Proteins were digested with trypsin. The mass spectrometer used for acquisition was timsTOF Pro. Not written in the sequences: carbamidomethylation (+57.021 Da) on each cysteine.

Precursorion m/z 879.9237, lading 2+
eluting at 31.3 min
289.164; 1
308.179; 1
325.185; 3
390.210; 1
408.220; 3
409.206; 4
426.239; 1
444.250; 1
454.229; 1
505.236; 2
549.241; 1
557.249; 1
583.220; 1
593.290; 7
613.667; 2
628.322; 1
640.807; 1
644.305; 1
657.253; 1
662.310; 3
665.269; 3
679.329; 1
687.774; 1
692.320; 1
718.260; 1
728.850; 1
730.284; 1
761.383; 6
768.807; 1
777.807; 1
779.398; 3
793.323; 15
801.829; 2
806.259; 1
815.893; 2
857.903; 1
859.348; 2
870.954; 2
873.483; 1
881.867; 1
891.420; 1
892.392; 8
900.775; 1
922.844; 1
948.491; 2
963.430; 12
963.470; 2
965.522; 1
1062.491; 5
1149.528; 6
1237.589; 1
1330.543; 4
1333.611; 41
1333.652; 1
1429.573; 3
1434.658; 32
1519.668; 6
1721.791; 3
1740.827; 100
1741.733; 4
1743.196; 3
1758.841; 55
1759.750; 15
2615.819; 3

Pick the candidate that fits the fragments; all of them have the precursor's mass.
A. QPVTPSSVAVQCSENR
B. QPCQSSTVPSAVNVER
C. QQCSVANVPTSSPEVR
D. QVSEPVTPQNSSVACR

It's A: QPVTPSSVAVQCSENR. In terms of matched b and y ions, the counts are 13 for A, 1 for B, 1 for C and 2 for D.

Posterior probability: 99%
Marked peaks:
| m/z | ion |
|---|---|
| 1758.84 | precursor |
| 1333.61 | y12 |
| 1434.66 | y13 |
| 793.32 | y6 |
| 963.43 | y8 |
| 892.39 | y7 |
| 593.29 | b6-NH3 |
| 1149.53 | y10 |
| 1062.49 | y9 |
| 409.21 | b4-NH3 |
| 779.40 | b8-NH3 |
| 325.19 | b3 |
| 408.22 | b4-H2O |
| 665.27 | y5 |
| 505.24 | y4 |
| 815.89 | y15(2+) |
| 426.24 | b4 |
| 289.16 | y2 |
| 1237.59 | b12-NH3 |